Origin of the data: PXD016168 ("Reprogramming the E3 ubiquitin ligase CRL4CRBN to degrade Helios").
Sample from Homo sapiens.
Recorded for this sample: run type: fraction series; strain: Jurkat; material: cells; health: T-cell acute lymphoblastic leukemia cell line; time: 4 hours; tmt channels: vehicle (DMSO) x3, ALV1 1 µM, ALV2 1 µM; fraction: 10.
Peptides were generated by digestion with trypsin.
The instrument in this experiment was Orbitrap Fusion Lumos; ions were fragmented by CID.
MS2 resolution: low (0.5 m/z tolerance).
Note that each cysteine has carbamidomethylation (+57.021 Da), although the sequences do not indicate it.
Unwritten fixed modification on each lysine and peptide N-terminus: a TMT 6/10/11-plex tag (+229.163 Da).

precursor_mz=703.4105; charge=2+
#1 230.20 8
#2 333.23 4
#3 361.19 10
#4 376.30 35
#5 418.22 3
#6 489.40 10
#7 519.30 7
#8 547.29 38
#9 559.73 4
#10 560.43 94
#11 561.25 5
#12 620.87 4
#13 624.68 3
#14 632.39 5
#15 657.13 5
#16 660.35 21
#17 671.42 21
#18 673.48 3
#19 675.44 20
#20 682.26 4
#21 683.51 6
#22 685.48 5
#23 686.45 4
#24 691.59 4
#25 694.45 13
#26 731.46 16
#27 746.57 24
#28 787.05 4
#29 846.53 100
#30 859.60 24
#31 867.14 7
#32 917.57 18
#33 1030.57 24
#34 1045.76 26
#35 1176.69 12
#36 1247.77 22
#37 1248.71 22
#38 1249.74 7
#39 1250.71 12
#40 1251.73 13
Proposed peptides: {"MGEIADAIK": "99%"}
PTMs: only the fixed ones
Molecular formula: C56[13C]8H110N12[15N]2O18S
Mass error: +0.9 ppm
Share of listed intensity explained: 75%
Bond coverage: 8 of 8
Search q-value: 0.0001
Source protein: Tetratricopeptide repeat protein 21B (TTC21B, Q7Z4L5)
Species: Homo sapiens
Neutral mass: 1404.806 Da
Residues whose order the peaks leave open: none
Fragment assignments: [(333.23, "a1"), (361.19, "b1"), (376.30, "y1"), (418.22, "b2"), (489.40, "y2"), (519.30, "a3"), (547.29, "b3"), (560.43, "y3"), (561.25, "y3 isotope"), (632.39, "a4"), (660.35, "b4"), (675.44, "y4"), (694.45, "p-H2O^2+"), (731.46, "b5"), (746.57, "y5"), (846.53, "b6"), (859.60, "y6"), (917.57, "b7"), (1030.57, "b8"), (1045.76, "y8")]